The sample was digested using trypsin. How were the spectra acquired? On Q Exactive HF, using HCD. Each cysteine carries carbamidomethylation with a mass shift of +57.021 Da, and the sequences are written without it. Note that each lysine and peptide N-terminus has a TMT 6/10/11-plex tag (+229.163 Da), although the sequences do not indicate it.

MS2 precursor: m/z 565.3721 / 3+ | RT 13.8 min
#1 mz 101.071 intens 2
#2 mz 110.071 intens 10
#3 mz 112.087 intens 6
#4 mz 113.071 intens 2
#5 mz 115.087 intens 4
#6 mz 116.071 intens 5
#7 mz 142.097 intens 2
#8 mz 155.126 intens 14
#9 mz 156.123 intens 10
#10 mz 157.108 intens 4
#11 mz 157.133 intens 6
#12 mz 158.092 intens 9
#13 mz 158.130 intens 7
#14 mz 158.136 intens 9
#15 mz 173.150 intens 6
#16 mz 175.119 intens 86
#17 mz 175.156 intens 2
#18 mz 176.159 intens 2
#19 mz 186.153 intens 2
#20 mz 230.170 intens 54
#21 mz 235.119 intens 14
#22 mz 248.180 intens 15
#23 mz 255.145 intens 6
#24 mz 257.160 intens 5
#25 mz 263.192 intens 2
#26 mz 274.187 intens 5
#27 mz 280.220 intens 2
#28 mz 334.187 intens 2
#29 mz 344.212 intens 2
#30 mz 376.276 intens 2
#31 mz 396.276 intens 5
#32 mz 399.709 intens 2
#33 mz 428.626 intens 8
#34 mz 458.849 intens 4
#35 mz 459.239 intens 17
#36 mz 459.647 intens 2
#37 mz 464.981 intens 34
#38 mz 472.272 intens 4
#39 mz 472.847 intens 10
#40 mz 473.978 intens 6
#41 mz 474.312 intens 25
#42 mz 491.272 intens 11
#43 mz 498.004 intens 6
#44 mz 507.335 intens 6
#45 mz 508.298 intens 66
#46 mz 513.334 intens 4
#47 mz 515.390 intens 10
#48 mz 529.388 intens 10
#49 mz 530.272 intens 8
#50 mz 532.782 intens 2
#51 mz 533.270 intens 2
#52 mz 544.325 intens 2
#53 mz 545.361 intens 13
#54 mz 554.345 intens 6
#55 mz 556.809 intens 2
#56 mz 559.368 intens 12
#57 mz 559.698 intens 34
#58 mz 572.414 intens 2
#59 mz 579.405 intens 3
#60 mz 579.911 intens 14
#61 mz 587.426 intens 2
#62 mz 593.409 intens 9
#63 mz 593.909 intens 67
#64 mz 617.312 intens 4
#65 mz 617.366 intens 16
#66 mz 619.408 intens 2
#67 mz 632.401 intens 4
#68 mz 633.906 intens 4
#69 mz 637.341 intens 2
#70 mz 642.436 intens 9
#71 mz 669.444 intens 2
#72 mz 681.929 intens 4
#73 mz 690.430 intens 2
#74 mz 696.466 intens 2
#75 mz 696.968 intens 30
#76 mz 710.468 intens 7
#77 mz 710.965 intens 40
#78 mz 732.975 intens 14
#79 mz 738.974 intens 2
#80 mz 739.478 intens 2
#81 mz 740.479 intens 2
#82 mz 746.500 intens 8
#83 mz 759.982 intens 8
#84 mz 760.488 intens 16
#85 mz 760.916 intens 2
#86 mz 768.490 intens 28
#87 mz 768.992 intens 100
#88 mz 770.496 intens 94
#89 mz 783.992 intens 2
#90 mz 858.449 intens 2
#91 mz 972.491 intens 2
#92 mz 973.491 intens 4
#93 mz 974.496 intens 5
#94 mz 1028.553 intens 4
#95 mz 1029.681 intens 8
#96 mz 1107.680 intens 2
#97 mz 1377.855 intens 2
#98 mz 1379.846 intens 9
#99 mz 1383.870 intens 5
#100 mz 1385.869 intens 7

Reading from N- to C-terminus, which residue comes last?
Arginine [R].

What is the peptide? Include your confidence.
KKIEPHVR - secure

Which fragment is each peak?
y1+	175.12
b4++	593.91
y4+	508.30
whole tag	230.17
b6++	710.97
p-NH3+++	559.70
p-H2O+++	559.37
y4-NH3+	491.27
imm(H)	110.07
b2++	472.85
b3++	529.39
y1-NH3+	158.09
b5++	642.44
imm(R-NH3)	112.09
y7++	554.35
y2-NH3+	257.16
y2+	274.19
y1-H2O+	157.11
b1+	587.43
internal PHV	334.19
y7+	1107.68
y5+	637.34

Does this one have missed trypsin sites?
Cleavage did not occur after K1 and K2; the total is 2.

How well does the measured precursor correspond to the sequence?
Theoretical m/z = 565.3730, thus error = -1.6 ppm.